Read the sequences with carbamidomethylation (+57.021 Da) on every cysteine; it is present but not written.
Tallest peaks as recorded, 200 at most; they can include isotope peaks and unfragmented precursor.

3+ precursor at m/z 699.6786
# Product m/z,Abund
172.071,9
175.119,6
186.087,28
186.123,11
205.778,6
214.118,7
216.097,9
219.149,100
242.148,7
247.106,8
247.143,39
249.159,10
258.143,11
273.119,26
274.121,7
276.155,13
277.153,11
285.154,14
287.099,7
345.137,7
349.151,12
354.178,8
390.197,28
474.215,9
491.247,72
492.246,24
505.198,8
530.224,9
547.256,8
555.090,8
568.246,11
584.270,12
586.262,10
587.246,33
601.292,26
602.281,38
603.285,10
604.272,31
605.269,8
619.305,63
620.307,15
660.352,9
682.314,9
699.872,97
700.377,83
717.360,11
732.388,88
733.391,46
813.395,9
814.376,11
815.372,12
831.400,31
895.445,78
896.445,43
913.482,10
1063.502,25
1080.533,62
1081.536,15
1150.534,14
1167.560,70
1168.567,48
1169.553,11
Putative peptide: VFADNGINVSGQYLQTNEK - 0.99
Chemical formula: C91H141N25O32 | Monoisotopic mass: 2096.0174 Da | Mass error: -1.7 ppm | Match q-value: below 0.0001 | From protein: D-3-phosphoglycerate dehydrogenase (serA, Q9I6H5) | Protein positions: 358-376 | Precursor neutral mass: 2096.014 Da | Stretches of unproven order: V1-F2, A3-N5, G11-Q12, E18-K19
Fragment matches: a2 219.149, y6 732.388, y7 895.445, y4 491.247, y10 1167.560, y5 619.305, y9 1080.533, y10+i 1168.567, y6+i 733.391, y7+i 896.445, b2 247.143, y5-NH3 602.281, b6-NH3 587.246, b8 831.400, b6 604.272, y3 390.197, GQ internal 186.087, SGQ internal 273.119, y5-H2O 601.292, y9-NH3 1063.502, y4+i 492.246, y9+i 1081.536, y5+i 620.307, NGI internal 285.154, y10-NH3 1150.534, y2 276.155, GQY internal 349.151, y2-H2O 258.143, NV-CO internal 186.123, b8-NH3 814.376, YL internal 277.153, b7 717.360, b6-H2O 586.262, YL-CO internal 249.159, y5-NH3+i 603.285, b8-H2O 813.395, y4-NH3 474.215, TN internal 216.097, NG internal 172.071, b5-NH3 530.224, b5 547.256, b6+i 605.269, LQ internal 242.148, DNG internal 287.099, TNE internal 345.137, NV internal 214.118, SGQ internal+i 274.121

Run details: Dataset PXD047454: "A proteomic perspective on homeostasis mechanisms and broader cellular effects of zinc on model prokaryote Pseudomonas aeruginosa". The sample was sourced from Pseudomonas aeruginosa PAO1. Sample conditions: material: cells; medium: M9 minimal medium; time: 16 h (mid-log phase). Digestion enzyme: trypsin. The data come from Q Exactive.